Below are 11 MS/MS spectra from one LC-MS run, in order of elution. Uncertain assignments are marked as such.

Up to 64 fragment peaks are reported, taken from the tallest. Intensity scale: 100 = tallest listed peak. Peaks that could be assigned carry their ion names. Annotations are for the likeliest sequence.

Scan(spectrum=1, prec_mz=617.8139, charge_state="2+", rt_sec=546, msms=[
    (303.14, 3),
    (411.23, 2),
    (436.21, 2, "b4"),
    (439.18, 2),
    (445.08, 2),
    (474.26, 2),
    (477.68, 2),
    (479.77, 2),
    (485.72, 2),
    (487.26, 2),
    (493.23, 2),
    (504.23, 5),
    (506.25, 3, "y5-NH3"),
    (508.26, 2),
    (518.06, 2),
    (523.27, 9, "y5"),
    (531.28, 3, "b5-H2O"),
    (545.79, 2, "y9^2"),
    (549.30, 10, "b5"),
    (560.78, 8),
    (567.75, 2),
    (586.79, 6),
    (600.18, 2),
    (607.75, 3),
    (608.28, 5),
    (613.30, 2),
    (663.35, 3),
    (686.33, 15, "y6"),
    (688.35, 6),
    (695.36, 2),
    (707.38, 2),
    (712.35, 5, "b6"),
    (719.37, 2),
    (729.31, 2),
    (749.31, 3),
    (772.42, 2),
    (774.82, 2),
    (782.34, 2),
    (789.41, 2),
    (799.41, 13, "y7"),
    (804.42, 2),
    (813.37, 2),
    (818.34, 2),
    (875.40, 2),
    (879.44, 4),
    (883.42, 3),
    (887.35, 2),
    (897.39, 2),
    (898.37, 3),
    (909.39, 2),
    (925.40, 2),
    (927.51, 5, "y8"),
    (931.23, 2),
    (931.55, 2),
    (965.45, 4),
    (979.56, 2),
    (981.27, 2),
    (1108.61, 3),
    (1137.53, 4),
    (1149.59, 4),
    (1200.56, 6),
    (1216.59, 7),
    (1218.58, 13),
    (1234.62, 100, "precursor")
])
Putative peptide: SGYKIYPGHGR
Match probability: 99%
Modified residues: none
Formula: C56H83N17O15
Mass error: -9.9 ppm
Intensity explained: 52%
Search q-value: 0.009
Protein's organism: Homo sapiens
Measured neutral mass: 1233.613 Da

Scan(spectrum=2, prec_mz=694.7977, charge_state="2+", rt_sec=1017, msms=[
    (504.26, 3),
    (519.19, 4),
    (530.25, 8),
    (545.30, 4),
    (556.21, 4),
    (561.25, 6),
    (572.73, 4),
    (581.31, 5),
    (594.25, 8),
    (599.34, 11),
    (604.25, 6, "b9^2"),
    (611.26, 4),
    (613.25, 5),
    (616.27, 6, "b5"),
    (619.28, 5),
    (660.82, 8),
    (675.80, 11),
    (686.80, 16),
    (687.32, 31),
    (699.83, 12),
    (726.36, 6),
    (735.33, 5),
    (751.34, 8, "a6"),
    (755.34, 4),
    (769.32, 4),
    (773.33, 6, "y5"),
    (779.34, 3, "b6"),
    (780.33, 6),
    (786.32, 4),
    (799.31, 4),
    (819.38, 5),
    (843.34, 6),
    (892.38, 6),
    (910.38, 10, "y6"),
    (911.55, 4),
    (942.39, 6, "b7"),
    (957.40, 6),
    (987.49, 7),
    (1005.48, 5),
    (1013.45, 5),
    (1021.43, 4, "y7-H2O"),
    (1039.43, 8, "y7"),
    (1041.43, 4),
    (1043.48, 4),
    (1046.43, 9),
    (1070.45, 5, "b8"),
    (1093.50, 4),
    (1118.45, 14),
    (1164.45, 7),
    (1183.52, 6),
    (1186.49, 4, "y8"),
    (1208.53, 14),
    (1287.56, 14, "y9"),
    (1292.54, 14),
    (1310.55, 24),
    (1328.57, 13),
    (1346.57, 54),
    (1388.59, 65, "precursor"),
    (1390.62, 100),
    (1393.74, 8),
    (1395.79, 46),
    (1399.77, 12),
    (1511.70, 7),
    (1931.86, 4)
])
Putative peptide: TTFEHYYQHY
Match probability: 90%
Modified residues: none
Formula: C66H81N15O19
Mass error: -1.8 ppm
Intensity explained: 20%
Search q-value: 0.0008
Protein's organism: Homo sapiens
Measured neutral mass: 1387.581 Da

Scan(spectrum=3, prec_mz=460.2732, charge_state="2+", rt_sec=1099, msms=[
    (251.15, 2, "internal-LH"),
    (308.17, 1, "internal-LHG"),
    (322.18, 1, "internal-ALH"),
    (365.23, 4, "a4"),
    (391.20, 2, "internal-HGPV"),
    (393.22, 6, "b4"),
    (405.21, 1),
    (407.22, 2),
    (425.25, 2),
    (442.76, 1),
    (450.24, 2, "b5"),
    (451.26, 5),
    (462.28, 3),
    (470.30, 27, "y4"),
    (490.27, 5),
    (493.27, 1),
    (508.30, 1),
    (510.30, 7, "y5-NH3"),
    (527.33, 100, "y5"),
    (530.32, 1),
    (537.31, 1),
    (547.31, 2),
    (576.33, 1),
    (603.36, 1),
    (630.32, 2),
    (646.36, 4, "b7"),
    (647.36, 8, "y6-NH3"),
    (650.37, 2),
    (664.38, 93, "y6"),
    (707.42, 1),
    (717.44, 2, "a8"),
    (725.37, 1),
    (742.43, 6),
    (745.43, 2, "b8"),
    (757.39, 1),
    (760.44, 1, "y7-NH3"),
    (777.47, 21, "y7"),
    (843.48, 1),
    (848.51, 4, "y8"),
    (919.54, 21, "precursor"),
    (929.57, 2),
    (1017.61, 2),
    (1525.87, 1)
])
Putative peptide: AALHGPVVR
Match probability: 99%
Modified residues: none
Formula: C41H70N14O10
Mass error: -8.8 ppm
Intensity explained: 87%
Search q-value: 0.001
Protein's organism: Homo sapiens
Measured neutral mass: 918.532 Da

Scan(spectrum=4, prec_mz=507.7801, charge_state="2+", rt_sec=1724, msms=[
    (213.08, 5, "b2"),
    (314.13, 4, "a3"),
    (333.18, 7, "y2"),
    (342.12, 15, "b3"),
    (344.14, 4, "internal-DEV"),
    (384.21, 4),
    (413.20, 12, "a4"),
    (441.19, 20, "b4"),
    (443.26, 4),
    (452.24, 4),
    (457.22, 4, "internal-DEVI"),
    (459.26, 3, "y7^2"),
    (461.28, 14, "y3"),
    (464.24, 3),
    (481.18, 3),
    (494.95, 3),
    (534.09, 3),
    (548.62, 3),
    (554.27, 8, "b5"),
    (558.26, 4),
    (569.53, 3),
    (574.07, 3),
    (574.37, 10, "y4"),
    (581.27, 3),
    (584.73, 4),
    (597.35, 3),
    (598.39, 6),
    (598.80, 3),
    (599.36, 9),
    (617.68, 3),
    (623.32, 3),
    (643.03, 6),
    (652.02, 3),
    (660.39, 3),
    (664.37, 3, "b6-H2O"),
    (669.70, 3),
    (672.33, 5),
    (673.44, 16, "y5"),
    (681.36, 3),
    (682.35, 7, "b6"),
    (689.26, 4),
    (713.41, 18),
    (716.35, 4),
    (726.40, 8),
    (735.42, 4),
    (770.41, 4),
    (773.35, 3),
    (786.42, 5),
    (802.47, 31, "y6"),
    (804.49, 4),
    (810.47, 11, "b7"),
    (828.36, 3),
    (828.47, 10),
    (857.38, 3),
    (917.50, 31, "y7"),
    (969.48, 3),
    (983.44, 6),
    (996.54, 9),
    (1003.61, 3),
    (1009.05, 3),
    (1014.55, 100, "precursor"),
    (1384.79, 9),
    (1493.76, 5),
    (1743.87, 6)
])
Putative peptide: PDEVIKKW
Match probability: 99%
Modified residues: none
Formula: C48H75N11O13
Mass error: -8.8 ppm
Intensity explained: 59%
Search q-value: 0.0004
Protein's organism: Homo sapiens
Measured neutral mass: 1013.546 Da

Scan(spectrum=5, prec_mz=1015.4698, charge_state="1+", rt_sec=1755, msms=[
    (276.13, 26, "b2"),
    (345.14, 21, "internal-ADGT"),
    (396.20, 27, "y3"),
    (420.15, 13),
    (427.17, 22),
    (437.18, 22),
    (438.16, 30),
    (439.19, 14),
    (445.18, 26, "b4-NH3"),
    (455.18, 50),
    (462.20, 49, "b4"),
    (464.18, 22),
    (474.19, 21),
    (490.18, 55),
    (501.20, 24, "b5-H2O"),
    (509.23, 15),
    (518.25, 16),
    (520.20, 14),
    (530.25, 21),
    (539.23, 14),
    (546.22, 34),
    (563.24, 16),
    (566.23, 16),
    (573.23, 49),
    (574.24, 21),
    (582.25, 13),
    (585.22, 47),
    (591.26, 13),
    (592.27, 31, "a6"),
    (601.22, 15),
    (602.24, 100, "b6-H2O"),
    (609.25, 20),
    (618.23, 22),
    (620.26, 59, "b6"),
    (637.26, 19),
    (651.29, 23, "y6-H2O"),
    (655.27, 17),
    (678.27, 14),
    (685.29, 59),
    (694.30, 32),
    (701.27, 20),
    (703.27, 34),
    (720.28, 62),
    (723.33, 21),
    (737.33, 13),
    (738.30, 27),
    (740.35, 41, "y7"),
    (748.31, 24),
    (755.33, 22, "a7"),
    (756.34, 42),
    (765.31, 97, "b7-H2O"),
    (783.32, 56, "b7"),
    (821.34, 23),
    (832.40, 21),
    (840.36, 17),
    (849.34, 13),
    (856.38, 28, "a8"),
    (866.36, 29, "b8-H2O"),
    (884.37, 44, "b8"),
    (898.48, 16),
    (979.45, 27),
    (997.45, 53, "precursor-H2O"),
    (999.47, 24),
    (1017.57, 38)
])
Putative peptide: FQADGTYTL
Match probability: 99%
Modified residues: none
Formula: C46H66N10O16
Mass error: -3.3 ppm
Intensity explained: 39%
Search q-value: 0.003
Protein's organism: Homo sapiens
Measured neutral mass: 1014.463 Da

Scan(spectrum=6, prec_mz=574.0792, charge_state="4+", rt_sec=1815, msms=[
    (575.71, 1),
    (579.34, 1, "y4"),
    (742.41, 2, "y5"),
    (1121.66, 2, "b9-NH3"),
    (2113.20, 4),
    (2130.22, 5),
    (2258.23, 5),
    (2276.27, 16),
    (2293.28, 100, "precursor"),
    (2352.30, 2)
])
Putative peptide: QRTIVIRRDYLHYIRKY
Match probability: 60%
Other contenders: other (prob. 40%)
Measured neutral mass: 2292.288 Da

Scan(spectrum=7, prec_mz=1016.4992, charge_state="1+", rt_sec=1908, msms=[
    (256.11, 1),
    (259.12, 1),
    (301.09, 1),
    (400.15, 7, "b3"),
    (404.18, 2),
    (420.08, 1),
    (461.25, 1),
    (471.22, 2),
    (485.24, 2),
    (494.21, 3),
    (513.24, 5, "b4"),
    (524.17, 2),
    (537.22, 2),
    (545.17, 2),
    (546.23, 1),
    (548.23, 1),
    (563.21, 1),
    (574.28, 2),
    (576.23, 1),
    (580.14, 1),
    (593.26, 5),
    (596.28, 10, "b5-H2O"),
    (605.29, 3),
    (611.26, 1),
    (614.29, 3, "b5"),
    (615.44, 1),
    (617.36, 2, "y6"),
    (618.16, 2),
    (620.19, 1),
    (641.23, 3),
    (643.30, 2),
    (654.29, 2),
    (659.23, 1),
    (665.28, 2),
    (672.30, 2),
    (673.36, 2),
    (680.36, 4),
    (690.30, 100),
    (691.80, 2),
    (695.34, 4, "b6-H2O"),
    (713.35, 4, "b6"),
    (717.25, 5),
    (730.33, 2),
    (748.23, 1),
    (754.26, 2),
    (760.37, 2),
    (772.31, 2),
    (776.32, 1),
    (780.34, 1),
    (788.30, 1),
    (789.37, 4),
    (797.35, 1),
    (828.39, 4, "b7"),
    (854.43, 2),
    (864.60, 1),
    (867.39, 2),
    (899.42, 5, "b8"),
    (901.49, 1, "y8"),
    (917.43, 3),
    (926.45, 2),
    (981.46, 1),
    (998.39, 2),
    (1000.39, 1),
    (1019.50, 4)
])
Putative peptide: DHFITVDAV
Match probability: 99%
Modified residues: none
Formula: C46H69N11O15
Mass error: -5.4 ppm
Intensity explained: 18%
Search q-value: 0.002
Protein's organism: Homo sapiens
Measured neutral mass: 1015.492 Da

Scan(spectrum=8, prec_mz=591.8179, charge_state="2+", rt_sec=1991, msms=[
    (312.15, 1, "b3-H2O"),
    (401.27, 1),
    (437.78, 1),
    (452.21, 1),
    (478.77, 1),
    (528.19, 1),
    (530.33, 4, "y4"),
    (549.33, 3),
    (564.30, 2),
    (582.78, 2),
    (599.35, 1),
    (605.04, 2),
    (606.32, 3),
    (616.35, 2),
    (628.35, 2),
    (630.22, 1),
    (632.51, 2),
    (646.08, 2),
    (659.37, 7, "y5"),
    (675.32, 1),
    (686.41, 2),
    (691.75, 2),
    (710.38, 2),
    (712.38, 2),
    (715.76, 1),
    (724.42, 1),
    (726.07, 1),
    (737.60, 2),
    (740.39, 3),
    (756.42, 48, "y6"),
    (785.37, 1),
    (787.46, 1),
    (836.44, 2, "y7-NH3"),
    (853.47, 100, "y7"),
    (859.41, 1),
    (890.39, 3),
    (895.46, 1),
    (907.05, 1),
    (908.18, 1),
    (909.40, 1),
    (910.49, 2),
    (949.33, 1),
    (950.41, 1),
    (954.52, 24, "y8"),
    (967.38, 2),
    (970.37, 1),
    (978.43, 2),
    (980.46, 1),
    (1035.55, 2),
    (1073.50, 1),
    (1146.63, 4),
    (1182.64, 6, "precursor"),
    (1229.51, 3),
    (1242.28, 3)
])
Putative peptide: EVTPPEELRL
Match probability: 99%
Modified residues: none
Formula: C52H87N13O18
Mass error: -6.7 ppm
Intensity explained: 71%
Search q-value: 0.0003
Protein's organism: Homo sapiens
Measured neutral mass: 1181.621 Da

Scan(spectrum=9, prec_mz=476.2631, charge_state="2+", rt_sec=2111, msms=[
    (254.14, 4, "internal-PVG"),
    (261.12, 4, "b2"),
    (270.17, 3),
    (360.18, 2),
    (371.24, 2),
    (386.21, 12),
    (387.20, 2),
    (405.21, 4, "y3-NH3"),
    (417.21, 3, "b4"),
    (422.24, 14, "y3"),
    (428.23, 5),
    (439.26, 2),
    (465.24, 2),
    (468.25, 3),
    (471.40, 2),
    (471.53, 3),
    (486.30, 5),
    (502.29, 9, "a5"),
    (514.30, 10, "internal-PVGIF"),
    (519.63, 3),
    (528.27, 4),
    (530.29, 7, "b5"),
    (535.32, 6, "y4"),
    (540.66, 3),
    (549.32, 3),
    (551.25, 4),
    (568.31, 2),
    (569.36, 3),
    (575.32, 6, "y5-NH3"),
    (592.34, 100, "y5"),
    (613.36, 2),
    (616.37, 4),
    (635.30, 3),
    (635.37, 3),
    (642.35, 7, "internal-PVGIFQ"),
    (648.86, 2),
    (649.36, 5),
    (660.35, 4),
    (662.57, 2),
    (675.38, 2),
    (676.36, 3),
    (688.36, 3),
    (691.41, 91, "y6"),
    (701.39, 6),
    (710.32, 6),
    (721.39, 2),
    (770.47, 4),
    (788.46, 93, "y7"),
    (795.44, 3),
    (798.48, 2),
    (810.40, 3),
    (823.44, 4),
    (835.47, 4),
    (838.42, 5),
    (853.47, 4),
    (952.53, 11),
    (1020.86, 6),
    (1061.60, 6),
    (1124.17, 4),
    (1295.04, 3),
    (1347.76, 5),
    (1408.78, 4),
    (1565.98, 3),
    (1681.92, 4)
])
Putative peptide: YPVGIFQK
Match probability: 99%
Modified residues: none
Formula: C47H70N10O11
Mass error: -11.4 ppm
Intensity explained: 65%
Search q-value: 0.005
Protein's organism: Homo sapiens
Measured neutral mass: 950.512 Da

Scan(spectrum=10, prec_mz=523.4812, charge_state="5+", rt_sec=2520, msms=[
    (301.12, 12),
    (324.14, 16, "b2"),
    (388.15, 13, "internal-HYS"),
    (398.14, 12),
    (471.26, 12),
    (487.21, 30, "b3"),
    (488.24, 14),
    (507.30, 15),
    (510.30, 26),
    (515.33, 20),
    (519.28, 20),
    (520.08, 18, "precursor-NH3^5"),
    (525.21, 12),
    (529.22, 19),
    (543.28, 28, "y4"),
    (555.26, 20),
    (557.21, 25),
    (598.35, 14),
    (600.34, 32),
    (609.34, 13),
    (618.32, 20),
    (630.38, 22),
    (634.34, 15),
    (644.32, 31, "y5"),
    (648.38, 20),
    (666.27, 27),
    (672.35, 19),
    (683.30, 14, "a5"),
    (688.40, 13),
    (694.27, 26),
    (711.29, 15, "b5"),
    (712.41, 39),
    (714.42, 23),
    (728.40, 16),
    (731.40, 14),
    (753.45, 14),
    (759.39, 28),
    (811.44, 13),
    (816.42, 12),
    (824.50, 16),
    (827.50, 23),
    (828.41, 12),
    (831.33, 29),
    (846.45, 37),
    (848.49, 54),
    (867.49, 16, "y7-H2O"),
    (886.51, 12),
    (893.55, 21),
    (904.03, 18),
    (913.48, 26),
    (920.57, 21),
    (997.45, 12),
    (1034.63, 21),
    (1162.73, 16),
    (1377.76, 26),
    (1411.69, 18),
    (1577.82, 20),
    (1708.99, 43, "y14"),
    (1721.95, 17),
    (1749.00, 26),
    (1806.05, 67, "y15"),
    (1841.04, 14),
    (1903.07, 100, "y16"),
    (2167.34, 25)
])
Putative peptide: WHYSHPPLLERLQALKTMKQH
Match probability: 90%
Modified residues: none
Formula: C120H185N35O29S
Mass error: -3.9 ppm
Intensity explained: 27%
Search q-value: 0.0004
Protein's organism: Homo sapiens
Measured neutral mass: 2612.370 Da

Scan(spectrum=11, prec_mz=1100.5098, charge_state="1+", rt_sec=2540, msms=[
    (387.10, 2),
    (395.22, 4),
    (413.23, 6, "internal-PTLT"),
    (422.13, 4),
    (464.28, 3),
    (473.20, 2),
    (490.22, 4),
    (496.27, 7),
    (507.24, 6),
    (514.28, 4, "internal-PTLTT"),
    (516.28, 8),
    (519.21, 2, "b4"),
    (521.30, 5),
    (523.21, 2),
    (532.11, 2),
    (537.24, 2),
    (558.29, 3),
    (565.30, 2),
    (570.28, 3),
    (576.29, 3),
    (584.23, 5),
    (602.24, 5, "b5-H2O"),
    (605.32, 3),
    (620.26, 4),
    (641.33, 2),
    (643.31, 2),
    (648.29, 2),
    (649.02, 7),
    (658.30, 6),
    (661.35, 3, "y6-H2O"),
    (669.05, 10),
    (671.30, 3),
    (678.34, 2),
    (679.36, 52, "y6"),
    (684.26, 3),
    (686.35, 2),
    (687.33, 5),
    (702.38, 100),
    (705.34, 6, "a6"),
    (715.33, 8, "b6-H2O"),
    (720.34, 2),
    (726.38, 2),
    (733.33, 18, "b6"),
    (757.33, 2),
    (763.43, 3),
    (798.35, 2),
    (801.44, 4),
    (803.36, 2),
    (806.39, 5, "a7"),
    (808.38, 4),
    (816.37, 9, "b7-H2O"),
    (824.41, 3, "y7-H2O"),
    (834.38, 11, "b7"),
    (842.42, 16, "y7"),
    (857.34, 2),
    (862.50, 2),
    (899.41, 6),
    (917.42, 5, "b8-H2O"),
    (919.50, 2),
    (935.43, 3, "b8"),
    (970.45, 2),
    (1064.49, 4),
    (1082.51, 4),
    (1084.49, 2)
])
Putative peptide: EEYPTLTTF
Match probability: 99%
Modified residues: none
Formula: C51H73N9O18
Mass error: -4.4 ppm
Intensity explained: 37%
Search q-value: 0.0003
Protein's organism: Homo sapiens
Measured neutral mass: 1099.503 Da
Another precursor seems to contribute: EVAVPPGLVGY, charge 1, m/z 1100.59; its peaks: 496.27: b5, 605.32: y6, 702.38: y7, 763.43: b8, 801.44: y8, 862.50: b9

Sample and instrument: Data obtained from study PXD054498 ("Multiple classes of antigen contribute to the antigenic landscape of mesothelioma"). Sample: Homo sapiens. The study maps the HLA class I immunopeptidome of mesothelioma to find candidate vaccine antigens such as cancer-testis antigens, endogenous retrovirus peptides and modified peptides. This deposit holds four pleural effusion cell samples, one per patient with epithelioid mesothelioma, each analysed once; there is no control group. Sample conditions: material: pleural effusion cells; clinical group: epithelioid malignant pleural mesothelioma; extract: HLA class I peptides (W6/32 immunoprecipitation). No protease was added before measurement. What were the spectra measured on? Bruker Daltonics timsTOF series.